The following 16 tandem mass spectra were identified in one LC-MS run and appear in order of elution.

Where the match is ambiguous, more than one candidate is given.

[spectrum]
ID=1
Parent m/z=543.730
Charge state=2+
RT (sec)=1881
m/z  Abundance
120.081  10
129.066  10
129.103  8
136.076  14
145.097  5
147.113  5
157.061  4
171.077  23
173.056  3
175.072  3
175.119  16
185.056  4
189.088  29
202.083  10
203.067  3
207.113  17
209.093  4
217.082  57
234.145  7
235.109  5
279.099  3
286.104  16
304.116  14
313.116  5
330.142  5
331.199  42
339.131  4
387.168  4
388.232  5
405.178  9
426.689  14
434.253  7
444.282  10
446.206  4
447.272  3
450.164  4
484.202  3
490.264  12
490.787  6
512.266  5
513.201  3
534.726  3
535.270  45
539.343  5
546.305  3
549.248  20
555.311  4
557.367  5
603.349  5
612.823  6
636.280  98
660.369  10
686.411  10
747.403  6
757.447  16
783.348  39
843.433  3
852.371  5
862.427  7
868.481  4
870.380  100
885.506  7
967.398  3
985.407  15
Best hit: TDSFSC[+58.0055]NVR, highly likely, 90%
Fragment matches: 175.119: y(1); 388.232: y(3); 549.248: y(4); 636.280: y(5); 783.348: y(6); 870.380: y(7); 985.407: y(8); 217.082: b(2); 304.116: b(3); 852.371: y(7)-H2O; 426.689: y(7)-H2O^2; 967.398: y(8)-H2O; 484.202: y(8)-H2O^2; 286.104: b(3)-H2O; 189.088: a(2); 534.726: prec-H2O^2; 175.072: internal DS-CO; 185.056: internal DS-H2O; 203.067: internal DS; 207.113: internal SF-CO; 235.109: internal SF; 120.081: Imm-F
Likely co-fragmented peptide: SNQAELLPSK (2+, m/z 543.79): 147.113: y(1); 202.083: b(2); 234.145: y(2); 330.142: b(3); 331.199: y(3); 444.282: y(4); 557.367: y(5); 686.411: y(6); 757.447: y(7); 885.506: y(8)

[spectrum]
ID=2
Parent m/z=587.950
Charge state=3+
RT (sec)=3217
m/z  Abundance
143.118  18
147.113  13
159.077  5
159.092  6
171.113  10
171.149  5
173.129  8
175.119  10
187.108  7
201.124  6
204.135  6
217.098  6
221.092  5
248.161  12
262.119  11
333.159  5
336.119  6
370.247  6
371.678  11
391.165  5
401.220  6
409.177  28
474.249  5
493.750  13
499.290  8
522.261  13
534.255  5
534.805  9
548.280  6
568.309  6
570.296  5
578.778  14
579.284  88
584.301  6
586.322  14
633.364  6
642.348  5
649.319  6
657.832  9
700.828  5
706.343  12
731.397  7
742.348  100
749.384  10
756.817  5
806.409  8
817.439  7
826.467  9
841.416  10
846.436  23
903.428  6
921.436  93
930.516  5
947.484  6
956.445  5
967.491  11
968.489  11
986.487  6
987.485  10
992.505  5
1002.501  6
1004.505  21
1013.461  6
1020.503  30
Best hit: KIQESYGDVYGIC[+58.0055]TK, highly likely, 90%
Fragment matches: 147.113: y(1); 248.161: y(2); 409.177: y(3); 522.261: y(4); 579.284: y(5); 742.348: y(6); 371.678: y(6)^2; 841.416: y(7); 956.445: y(8); 1013.461: y(9); 370.247: b(3); 499.290: b(4); 586.322: b(5); 749.384: b(6); 806.409: b(7); 921.436: b(8); 1020.503: b(9); 391.165: y(3)-H2O; 568.309: b(5)-H2O; 903.428: b(8)-H2O; 1002.501: b(9)-H2O; 992.505: a(9); 143.118: internal GI-CO; 171.113: internal GI; 221.092: internal YG; 336.119: internal YGD

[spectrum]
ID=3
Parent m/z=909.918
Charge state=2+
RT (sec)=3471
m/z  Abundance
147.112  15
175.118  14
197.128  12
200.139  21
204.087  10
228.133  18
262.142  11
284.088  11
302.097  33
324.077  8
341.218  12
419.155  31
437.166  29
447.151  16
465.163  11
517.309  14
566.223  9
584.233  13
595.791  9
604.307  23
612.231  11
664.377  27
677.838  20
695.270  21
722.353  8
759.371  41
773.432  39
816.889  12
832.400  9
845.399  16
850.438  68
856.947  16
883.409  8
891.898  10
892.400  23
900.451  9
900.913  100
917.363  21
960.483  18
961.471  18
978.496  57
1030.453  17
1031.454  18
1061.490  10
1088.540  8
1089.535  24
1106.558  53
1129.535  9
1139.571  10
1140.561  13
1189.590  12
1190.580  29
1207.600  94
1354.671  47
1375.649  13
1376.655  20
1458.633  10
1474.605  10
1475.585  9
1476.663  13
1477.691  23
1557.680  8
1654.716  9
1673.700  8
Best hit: EGDYFTQQGEFRVDK, almost certain, 99%
Fragment matches: 147.112: y(1); 262.142: y(2); 517.309: y(4); 664.377: y(5); 850.438: y(7); 978.496: y(8); 1106.558: y(9); 1207.600: y(10); 604.307: y(10)^2; 1354.671: y(11); 677.838: y(11)^2; 759.371: y(12)^2; 816.889: y(13)^2; 845.399: y(14)^2; 302.097: b(3); 465.163: b(4); 612.231: b(5); 1458.633: b(12); 1557.680: b(13); 960.483: y(8)-H2O; 961.471: y(8)-NH3; 1088.540: y(9)-H2O; 1089.535: y(9)-NH3; 1189.590: y(10)-H2O; 1190.580: y(10)-NH3; 595.791: y(10)-NH3^2; 284.088: b(3)-H2O; 447.151: b(4)-H2O; 695.270: b(6)-H2O; 1654.716: b(14)-H2O; 437.166: a(4); 584.233: a(5); 900.913: prec-H2O^2

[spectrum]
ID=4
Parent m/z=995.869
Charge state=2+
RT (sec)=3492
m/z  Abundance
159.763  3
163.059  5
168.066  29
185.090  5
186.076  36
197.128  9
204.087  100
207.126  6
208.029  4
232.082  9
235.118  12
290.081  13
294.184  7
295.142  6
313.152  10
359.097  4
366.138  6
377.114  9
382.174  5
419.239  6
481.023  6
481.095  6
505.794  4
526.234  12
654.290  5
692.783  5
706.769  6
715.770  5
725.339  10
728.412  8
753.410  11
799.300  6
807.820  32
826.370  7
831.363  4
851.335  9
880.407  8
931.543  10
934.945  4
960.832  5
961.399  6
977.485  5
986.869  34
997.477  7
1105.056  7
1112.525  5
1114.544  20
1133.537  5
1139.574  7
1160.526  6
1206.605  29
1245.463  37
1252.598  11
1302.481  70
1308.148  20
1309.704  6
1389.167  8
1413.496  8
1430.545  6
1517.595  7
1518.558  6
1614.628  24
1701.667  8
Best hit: QC[+58.0055]SPSQGPC[+58.0055]C[+58.0055]TAQC[+58.0055]AFK, highly likely, 90%
Fragment matches: 294.184: y(2); 526.234: y(4); 654.290: y(5); 725.339: y(6); 826.370: y(7); 1245.463: y(10); 1302.481: y(11); 1430.545: y(12); 715.770: y(12)^2; 1517.595: y(13); 1614.628: y(14); 807.820: y(14)^2; 1701.667: y(15); 851.335: y(15)^2; 290.081: b(2); 377.114: b(3); 1413.496: y(12)-NH3; 706.769: y(12)-H2O^2; 799.300: y(14)-NH3^2; 359.097: b(3)-H2O; 986.869: prec-H2O^2; 185.090: internal SP; 295.142: internal PSQ-H2O; 313.152: internal PSQ

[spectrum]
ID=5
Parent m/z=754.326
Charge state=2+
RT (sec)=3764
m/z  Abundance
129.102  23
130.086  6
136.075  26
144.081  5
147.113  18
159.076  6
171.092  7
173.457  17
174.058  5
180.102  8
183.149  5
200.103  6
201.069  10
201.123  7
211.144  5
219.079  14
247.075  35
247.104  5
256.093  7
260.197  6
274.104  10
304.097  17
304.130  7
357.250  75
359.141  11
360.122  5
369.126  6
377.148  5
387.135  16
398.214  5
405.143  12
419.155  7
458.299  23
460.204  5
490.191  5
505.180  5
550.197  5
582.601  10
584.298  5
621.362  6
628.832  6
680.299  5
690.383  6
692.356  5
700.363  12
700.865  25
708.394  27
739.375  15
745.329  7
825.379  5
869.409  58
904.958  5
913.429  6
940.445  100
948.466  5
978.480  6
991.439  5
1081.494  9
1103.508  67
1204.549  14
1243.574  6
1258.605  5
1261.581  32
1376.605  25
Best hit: MDGTYAC[+58.0055]SYTPLK, highly likely, 90%
Fragment matches: 147.113: y(1); 260.197: y(2); 357.250: y(3); 458.299: y(4); 621.362: y(5); 708.394: y(6); 869.409: y(7); 940.445: y(8); 1103.508: y(9); 1204.549: y(10); 1261.581: y(11); 1376.605: y(12); 247.075: b(2); 304.097: b(3); 405.143: b(4); 129.102: y(1)-H2O; 130.086: y(1)-NH3; 690.383: y(6)-H2O; 1243.574: y(11)-H2O; 680.299: y(12)-NH3^2; 387.135: b(4)-H2O; 550.197: b(5)-H2O; 219.079: a(2); 377.148: a(4); 159.076: internal GT; 183.149: internal PL-CO; 211.144: internal PL; 256.093: internal DGT-H2O; 274.104: internal DGT; 136.075: Imm-Y

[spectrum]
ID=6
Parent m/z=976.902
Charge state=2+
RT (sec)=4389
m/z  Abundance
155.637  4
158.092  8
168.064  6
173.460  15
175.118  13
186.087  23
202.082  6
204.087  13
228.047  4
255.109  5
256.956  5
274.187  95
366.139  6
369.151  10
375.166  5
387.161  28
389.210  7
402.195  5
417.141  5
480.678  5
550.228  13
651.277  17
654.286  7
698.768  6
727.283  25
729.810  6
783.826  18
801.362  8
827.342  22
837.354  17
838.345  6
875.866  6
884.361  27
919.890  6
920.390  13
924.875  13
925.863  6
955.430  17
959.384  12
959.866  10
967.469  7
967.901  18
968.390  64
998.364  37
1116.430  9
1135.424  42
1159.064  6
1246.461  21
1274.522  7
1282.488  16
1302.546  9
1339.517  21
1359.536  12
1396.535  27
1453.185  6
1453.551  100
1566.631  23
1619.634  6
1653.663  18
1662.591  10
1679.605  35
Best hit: NANSLGGGFHC[+58.0055]WTC[+58.0055]DVR, highly likely, 90%
Fragment matches: 175.118: y(1); 274.187: y(2); 389.210: y(3); 550.228: y(4); 651.277: y(5); 837.354: y(6); 998.364: y(7); 1135.424: y(8); 1282.488: y(9); 1339.517: y(10); 1396.535: y(11); 698.768: y(11)^2; 1453.551: y(12); 727.283: y(12)^2; 1566.631: y(13); 783.826: y(13)^2; 1653.663: y(14); 827.342: y(14)^2; 884.361: y(15)^2; 919.890: y(16)^2; 186.087: b(2); 387.161: b(4); 955.430: b(10); 1116.430: b(11); 1302.546: b(12); 1679.605: b(15); 369.151: b(4)-H2O; 654.286: b(8)-NH3; 801.362: b(9)-NH3; 1662.591: b(15)-NH3; 158.092: a(2); 1274.522: a(12); 967.901: prec-H2O^2; 968.390: prec-NH3^2; 202.082: internal NS; 838.345: y(6) 13C

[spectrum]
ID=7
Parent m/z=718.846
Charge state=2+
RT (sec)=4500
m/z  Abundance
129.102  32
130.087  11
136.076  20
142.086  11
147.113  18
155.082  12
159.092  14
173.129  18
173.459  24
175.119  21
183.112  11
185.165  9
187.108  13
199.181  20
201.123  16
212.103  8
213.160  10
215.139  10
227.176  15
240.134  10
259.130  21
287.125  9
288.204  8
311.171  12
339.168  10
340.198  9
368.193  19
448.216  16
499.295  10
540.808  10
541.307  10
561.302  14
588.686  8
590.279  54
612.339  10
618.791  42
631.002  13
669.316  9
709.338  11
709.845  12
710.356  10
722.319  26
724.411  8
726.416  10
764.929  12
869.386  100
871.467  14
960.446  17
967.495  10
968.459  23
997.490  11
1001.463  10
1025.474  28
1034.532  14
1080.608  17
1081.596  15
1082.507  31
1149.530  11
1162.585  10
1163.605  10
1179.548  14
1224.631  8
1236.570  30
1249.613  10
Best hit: VTGPGGVFC[+58.0055]IGSER, highly likely, 90%
Fragment matches: 175.119: y(1); 448.216: y(4); 561.302: y(5); 722.319: y(6); 869.386: y(7); 968.459: y(8); 1025.474: y(9); 1082.507: y(10); 1179.548: y(11); 590.279: y(11)^2; 1236.570: y(12); 618.791: y(12)^2; 669.316: y(13)^2; 201.123: b(2); 183.112: b(2)-H2O; 240.134: b(3)-H2O; 173.129: a(2); 709.845: prec-H2O^2; 155.082: internal GP; 212.103: internal GPG; 311.171: internal PGGV; 710.356: prec-H2O^2 13C

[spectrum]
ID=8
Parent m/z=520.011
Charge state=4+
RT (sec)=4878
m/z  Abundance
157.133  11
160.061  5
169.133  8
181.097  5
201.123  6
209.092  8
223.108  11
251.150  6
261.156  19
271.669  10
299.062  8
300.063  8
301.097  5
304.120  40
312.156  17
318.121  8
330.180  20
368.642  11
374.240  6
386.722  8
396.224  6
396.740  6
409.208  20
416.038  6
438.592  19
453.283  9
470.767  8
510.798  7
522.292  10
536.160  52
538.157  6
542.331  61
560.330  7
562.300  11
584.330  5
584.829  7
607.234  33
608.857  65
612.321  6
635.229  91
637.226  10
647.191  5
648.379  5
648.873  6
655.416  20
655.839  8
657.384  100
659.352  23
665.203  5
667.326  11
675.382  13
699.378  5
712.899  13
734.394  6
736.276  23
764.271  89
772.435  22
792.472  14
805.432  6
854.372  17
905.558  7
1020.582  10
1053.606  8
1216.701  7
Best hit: C[+58.0055]RC[+58.0055]GVEPPVDIHLPALNK, highly likely, 90%
Fragment matches: 261.156: y(2); 374.240: y(3); 542.331: y(5); 271.669: y(5)^2; 655.416: y(6); 792.472: y(7); 396.740: y(7)^2; 905.558: y(8); 453.283: y(8)^2; 1020.582: y(9); 510.798: y(9)^2; 560.330: y(10)^2; 1216.701: y(11); 608.857: y(11)^2; 657.384: y(12)^2; 438.592: y(12)^3; 318.121: b(2); 536.160: b(4); 635.229: b(5); 764.271: b(6); 648.379: y(12)-H2O^2; 648.873: y(12)-NH3^2; 712.899: y(13)-H2O^2; 301.097: b(2)-NH3; 607.234: a(5); 736.276: a(6); 251.150: internal IH; 312.156: internal PVD; 396.224: internal PALN; 409.208: internal PPVD; 522.292: internal PPVDI; 562.300: internal PVDIH; 659.352: internal PPVDIH; 675.382: internal PVDIHL

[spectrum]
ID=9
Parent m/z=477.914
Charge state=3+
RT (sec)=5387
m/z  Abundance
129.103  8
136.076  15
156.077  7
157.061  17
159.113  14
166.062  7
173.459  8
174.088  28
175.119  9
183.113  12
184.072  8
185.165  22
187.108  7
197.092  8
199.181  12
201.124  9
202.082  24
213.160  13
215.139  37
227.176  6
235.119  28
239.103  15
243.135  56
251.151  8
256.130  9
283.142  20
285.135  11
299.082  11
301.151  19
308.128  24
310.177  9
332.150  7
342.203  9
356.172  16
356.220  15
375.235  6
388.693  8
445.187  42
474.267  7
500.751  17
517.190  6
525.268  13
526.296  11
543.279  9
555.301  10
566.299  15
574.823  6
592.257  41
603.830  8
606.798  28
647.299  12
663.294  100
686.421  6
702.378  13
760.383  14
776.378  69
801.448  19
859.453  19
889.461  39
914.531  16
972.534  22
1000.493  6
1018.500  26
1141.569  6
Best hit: NSVLEIIAFHC[+58.0055]K, highly likely, 90%
Fragment matches: 308.128: y(2); 445.187: y(3); 592.257: y(4); 663.294: y(5); 332.150: y(5)^2; 776.378: y(6); 388.693: y(6)^2; 889.461: y(7); 1018.500: y(8); 566.299: y(9)^2; 202.082: b(2); 301.151: b(3); 543.279: b(5); 129.103: y(1)-H2O; 1000.493: y(8)-H2O; 500.751: y(8)-H2O^2; 184.072: b(2)-H2O; 283.142: b(3)-H2O; 525.268: b(5)-H2O; 174.088: a(2); 159.113: internal SV-CO; 185.165: internal VL-CO; 187.108: internal SV; 199.181: internal II-CO; 213.160: internal VL; 215.139: internal LE-CO; 227.176: internal II; 243.135: internal LE; 285.135: internal FH; 299.082: internal HC[+58.0055]; 342.203: internal VLE; 356.172: internal AFH; 356.220: internal LEI; 517.190: internal AFHC[+58.0055]

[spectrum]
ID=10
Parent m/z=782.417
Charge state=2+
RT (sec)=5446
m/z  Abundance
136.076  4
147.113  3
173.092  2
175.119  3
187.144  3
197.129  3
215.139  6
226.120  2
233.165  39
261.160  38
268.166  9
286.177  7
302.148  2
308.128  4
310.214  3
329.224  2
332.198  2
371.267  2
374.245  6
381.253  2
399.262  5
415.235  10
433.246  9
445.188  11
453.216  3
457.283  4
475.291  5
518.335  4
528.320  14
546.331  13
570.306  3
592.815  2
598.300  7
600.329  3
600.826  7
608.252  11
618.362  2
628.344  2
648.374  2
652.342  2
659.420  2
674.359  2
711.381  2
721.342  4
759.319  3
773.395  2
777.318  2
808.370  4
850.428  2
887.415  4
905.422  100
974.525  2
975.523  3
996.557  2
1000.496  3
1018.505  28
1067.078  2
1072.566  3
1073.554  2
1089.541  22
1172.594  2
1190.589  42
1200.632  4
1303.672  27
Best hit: FIITALPSIYHC[+58.0055]K, highly likely, 90%
Fragment matches: 147.113: y(1); 308.128: y(2); 445.188: y(3); 608.252: y(4); 721.342: y(5); 808.370: y(6); 905.422: y(7); 453.216: y(7)^2; 1018.505: y(8); 1089.541: y(9); 1190.589: y(10); 1303.672: y(11); 652.342: y(11)^2; 261.160: b(2); 374.245: b(3); 475.291: b(4); 546.331: b(5); 659.420: b(6); 887.415: y(7)-H2O; 1000.496: y(8)-H2O; 457.283: b(4)-H2O; 528.320: b(5)-H2O; 233.165: a(2); 518.335: a(5); 173.092: internal TA; 187.144: internal IT-CO; 197.129: internal IT-H2O; 215.139: internal IT; 268.166: internal ITA-H2O; 286.177: internal ITA; 399.262: internal IITA; 598.300: internal PSIYH; 759.319: internal PSIYHC[+58.0055]; 136.076: Imm-Y

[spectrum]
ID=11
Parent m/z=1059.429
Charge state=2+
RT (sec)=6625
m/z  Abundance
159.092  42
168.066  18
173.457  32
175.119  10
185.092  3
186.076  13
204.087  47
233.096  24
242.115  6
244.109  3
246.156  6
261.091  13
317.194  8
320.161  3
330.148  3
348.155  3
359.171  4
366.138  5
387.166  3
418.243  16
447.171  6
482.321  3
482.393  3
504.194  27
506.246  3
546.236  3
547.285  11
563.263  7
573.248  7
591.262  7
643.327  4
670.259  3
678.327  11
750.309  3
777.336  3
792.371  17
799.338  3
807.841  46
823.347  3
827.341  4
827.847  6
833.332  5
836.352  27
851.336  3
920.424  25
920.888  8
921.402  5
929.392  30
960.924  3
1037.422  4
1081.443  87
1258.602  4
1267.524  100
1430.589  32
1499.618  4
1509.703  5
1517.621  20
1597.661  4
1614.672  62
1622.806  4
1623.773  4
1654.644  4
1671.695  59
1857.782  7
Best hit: C[+58.0055]VWGPSYWC[+58.0055]QNMETAAR, highly likely, 90%
Fragment matches: 175.119: y(1); 246.156: y(2); 317.194: y(3); 418.243: y(4); 547.285: y(5); 678.327: y(6); 792.371: y(7); 920.424: y(8); 1081.443: y(9); 1267.524: y(10); 1430.589: y(11); 1517.621: y(12); 1614.672: y(13); 807.841: y(13)^2; 1671.695: y(14); 836.352: y(14)^2; 1857.782: y(15); 929.392: y(15)^2; 261.091: b(2); 447.171: b(3); 504.194: b(4); 851.336: b(7); 1037.422: b(8); 1499.618: y(12)-H2O; 750.309: y(12)-H2O^2; 1597.661: y(13)-NH3; 827.341: y(14)-H2O^2; 833.332: b(7)-H2O; 233.096: a(2); 823.347: a(7); 185.092: internal PS; 242.115: internal GPS; 244.109: internal WG; 330.148: internal PSY-H2O; 348.155: internal PSY; 159.092: Imm-W; 827.847: y(14)-H2O^2 13C

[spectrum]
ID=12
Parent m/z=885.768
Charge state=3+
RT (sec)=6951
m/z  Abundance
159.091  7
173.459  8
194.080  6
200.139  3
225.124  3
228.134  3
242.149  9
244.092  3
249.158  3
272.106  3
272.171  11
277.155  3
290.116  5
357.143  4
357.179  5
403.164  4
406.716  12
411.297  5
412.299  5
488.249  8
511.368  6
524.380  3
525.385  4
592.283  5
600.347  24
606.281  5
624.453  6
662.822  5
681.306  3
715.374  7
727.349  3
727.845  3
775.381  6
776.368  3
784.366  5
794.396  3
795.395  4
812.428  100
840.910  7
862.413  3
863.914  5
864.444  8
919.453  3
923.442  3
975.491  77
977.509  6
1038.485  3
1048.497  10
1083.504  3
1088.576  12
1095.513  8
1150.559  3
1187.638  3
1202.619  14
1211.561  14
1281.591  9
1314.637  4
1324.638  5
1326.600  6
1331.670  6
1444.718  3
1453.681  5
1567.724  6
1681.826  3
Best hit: LQC[+58.0055]KPFSWYLENIYPDSQIPR, highly likely, 90%
Fragment matches: 272.171: y(2); 600.347: y(5); 715.374: y(6); 812.428: y(7); 406.716: y(7)^2; 975.491: y(8); 488.249: y(8)^2; 1088.576: y(9); 1202.619: y(10); 1331.670: y(11); 242.149: b(2); 403.164: b(3); 775.381: b(6); 862.413: b(7); 1048.497: b(8); 1211.561: b(9); 606.281: b(9)^2; 1324.638: b(10); 662.822: b(10)^2; 1453.681: b(11); 727.349: b(11)^2; 1567.724: b(12); 784.366: b(12)^2; 840.910: b(13)^2; 795.395: y(7)-NH3; 1314.637: y(11)-NH3; 225.124: b(2)-NH3; 200.139: internal NI-CO; 228.134: internal NI; 244.092: internal EN; 249.158: internal YL-CO; 277.155: internal YL; 290.116: internal C[+58.0055]K; 357.179: internal LEN; 592.283: internal WYLE; 681.306: internal PFSWY; 794.396: internal PFSWYL; 159.091: Imm-W; 727.845: b(11)^2 13C

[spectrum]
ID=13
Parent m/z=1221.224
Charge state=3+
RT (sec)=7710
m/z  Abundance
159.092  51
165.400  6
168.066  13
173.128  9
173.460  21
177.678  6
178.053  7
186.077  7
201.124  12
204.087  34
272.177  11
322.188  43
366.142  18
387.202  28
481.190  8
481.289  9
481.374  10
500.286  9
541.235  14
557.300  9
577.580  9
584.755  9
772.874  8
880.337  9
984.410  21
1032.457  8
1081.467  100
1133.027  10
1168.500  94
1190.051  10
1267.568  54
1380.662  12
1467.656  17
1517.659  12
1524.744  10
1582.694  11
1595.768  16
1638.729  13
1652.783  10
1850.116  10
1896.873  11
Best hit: SLWIGYSFLM[+15.9949]HTAAGDEGGGQSLVSPGSC[+58.0055]LEDFR, highly likely, 90%
Fragment matches: 322.188: y(2); 984.410: y(8); 1081.467: y(9); 541.235: y(9)^2; 1168.500: y(10); 584.755: y(10)^2; 1267.568: y(11); 1380.662: y(12); 1467.656: y(13); 1595.768: y(14); 1652.783: y(15); 201.124: b(2); 387.202: b(3); 500.286: b(4); 557.300: b(5); 1133.027: b(22)-NH3^2; 173.128: a(2); 159.092: Imm-W

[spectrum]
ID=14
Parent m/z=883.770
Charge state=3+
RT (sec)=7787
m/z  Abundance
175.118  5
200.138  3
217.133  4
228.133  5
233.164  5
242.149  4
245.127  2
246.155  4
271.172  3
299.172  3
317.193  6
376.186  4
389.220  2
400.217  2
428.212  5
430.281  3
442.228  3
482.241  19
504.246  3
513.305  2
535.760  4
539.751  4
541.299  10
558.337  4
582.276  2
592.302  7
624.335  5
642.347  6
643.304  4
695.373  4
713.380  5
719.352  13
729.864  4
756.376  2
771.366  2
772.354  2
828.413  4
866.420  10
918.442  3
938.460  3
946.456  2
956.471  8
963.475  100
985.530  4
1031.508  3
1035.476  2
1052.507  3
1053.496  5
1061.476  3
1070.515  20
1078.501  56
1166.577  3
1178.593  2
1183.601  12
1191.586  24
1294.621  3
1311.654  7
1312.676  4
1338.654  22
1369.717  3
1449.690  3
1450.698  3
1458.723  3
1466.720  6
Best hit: VGAAELTADQNLQFIDPFC[+58.0055]QIAAR, highly likely, 90%
Fragment matches: 175.118: y(1); 246.155: y(2); 317.193: y(3); 430.281: y(4); 558.337: y(5); 719.352: y(6); 866.420: y(7); 963.475: y(8); 482.241: y(8)^2; 1078.501: y(9); 539.751: y(9)^2; 1191.586: y(10); 1338.654: y(11); 1466.720: y(12); 228.133: b(3); 299.172: b(4); 428.212: b(5); 541.299: b(6); 642.347: b(7); 713.380: b(8); 828.413: b(9); 956.471: b(10); 1070.515: b(11); 1183.601: b(12); 1311.654: b(13); 1458.723: b(14); 946.456: y(8)-NH3; 1061.476: y(9)-NH3; 1449.690: y(12)-NH3; 624.335: b(7)-H2O; 695.373: b(8)-H2O; 938.460: b(10)-H2O; 1052.507: b(11)-H2O; 1053.496: b(11)-NH3; 1166.577: b(12)-NH3; 1294.621: b(13)-NH3; 200.138: a(3); 271.172: a(4); 400.217: a(5); 513.305: a(6); 217.133: internal PF-CO; 242.149: internal LQ; 245.127: internal PF; 376.186: internal FID; 389.220: internal LQF; 504.246: internal QFID; 1312.676: b(13) 13C; 1450.698: y(12)-NH3 13C

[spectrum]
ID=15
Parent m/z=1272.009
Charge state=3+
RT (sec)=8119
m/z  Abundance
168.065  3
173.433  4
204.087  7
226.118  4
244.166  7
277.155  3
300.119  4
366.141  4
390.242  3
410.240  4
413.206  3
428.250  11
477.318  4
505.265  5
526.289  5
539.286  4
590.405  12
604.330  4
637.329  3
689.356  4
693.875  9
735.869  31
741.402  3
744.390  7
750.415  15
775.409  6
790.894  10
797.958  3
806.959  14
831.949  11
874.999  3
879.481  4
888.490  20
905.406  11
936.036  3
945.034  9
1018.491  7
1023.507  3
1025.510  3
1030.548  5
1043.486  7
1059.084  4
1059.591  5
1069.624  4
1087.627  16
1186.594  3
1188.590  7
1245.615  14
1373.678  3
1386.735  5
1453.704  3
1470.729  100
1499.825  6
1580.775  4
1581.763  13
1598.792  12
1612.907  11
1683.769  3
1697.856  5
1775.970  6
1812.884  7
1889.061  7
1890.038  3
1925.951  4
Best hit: LLIHIPGQSQPSDLLYILDVQPQGGLLC[+58.0055]STQPSPK, highly likely, 90%
Fragment matches: 244.166: y(2); 428.250: y(4); 744.390: y(7); 905.406: y(8); 1018.491: y(9); 1188.590: y(11); 1245.615: y(12); 1373.678: y(13); 1470.729: y(14); 735.869: y(14)^2; 1598.792: y(15); 1697.856: y(16); 1812.884: y(17); 1925.951: y(18); 477.318: b(4); 590.405: b(5); 1087.627: b(10); 1386.735: b(13); 693.875: b(13)^2; 1499.825: b(14); 750.415: b(14)^2; 1612.907: b(15); 806.959: b(15)^2; 1775.970: b(16); 888.490: b(16)^2; 1889.061: b(17); 945.034: b(17)^2; 1059.084: b(19)^2; 410.240: y(4)-H2O; 539.286: y(5)-NH3; 1453.704: y(14)-NH3; 1580.775: y(15)-H2O; 1581.763: y(15)-NH3; 790.894: y(15)-H2O^2; 1069.624: b(10)-H2O; 741.402: b(14)-H2O^2; 797.958: b(15)-H2O^2; 879.481: b(16)-H2O^2; 936.036: b(17)-H2O^2; 226.118: internal QP; 277.155: internal LY; 300.119: internal PSD; 390.242: internal LLY; 413.206: internal PSDL; 505.265: internal DLLY; 526.289: internal PSDLL; 689.356: internal PSDLLY; 1059.591: b(19)^2 13C; 1890.038: b(17) 13C

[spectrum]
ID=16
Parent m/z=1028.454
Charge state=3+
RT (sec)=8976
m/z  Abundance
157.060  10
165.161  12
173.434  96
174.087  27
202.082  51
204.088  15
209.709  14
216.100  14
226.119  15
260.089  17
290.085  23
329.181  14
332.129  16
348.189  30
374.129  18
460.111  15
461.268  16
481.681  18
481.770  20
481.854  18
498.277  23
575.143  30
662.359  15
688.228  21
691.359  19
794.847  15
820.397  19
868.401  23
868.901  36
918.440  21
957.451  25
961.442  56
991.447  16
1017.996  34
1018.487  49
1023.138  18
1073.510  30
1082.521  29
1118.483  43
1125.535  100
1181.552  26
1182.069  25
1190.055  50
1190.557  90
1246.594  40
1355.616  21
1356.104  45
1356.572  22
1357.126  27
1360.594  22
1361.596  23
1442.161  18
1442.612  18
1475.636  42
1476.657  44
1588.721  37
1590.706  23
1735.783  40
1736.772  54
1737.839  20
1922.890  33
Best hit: NSGDGC[+58.0055]LESQLSVFLDEIC[+58.0055]HETELSNK, highly likely, 90%
Fragment matches: 348.189: y(3); 461.268: y(4); 691.359: y(6); 820.397: y(7); 957.451: y(8); 1118.483: y(9); 1360.594: y(11); 1475.636: y(12); 1588.721: y(13); 794.847: y(13)^2; 1735.783: y(14); 868.401: y(14)^2; 961.442: y(16)^2; 1017.996: y(17)^2; 1125.535: y(19)^2; 1190.055: y(20)^2; 1246.594: y(21)^2; 1355.616: y(23)^2; 202.082: b(2); 374.129: b(4); 1073.510: y(18)-NH3^2; 1181.552: y(20)-NH3^2; 1476.657: y(26)-NH3^2; 575.143: b(6)-NH3; 688.228: b(7)-NH3; 1590.706: b(15)-H2O; 174.087: a(2); 216.100: internal SQ; 260.089: internal SGD; 329.181: internal SQL; 332.129: internal GC[+58.0055]L; 868.901: y(14)^2 13C; 1018.487: y(17)^2 13C; 1182.069: y(20)-NH3^2 13C; 1190.557: y(20)^2 13C; 1356.104: y(23)^2 13C; 1361.596: y(11) 13C; 1736.772: y(14) 13C

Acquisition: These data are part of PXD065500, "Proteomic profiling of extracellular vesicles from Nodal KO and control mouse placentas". Sample: Mus musculus. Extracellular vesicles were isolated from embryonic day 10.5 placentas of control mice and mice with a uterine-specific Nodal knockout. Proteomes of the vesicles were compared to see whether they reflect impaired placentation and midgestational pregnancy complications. The sample: material: placental extracellular vesicles; time: embryonic day 10.5; extract: size exclusion chromatography EVs, gel band. Protease used: trypsin. The mass spectrometer used for acquisition was Orbitrap Fusion.